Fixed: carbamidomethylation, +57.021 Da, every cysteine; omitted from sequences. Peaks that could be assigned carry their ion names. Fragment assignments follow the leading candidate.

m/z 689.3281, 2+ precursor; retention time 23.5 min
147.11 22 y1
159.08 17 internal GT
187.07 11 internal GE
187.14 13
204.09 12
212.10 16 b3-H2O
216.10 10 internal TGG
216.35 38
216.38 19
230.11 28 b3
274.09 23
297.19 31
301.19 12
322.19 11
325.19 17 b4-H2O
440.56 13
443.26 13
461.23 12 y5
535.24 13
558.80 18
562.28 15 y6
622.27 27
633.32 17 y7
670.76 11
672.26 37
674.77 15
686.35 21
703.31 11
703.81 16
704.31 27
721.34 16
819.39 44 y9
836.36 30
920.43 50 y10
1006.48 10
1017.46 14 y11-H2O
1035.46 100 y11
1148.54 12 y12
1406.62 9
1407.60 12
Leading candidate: AGTIDTGEATGGEAK, 0.99
Mods: none
Chemical formula: C55H92N16O25
Explained intensity: 46%
Bonds covered: 8 of 14
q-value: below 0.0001
Organism: Bos taurus
Order taken from the database: A1-T3, G7-E8, G11-A14

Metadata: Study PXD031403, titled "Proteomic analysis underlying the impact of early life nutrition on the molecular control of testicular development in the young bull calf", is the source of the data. The specimen is from Bos taurus. Conditions of this sample: material: testes parenchyma. Protein digestion was performed with trypsin. Peptides were fragmented with HCD and the spectra were recorded on Q Exactive.